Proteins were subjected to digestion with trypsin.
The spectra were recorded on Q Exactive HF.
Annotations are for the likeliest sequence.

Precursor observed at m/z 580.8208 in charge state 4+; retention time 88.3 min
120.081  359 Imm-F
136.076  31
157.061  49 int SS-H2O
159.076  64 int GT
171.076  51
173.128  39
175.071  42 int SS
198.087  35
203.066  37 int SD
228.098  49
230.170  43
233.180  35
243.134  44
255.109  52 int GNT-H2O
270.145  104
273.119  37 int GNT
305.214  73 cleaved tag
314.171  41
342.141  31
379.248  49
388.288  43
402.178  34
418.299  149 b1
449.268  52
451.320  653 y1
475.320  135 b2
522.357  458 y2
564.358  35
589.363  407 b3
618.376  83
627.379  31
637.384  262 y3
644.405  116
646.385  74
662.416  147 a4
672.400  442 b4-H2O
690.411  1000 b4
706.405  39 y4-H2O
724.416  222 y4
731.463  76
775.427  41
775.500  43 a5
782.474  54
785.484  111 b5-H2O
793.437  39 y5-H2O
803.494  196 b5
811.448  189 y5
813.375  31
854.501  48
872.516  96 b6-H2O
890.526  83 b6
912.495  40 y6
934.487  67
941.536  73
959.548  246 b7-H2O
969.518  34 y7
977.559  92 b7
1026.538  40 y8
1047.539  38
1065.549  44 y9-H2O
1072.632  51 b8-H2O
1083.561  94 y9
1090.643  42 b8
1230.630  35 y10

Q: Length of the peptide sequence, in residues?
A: 18 residues long.

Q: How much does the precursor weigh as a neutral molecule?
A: Taking the proton mass 1.00728 off the m/z and then multiplying by 4 gives 2319.254 Da.

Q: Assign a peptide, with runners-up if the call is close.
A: (tmtpro)-LGNTISSLFGGGTSSDAK(tmtpro) (very high)

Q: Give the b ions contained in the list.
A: b1, b2, b3, b4, b5, b6, b7 and b8.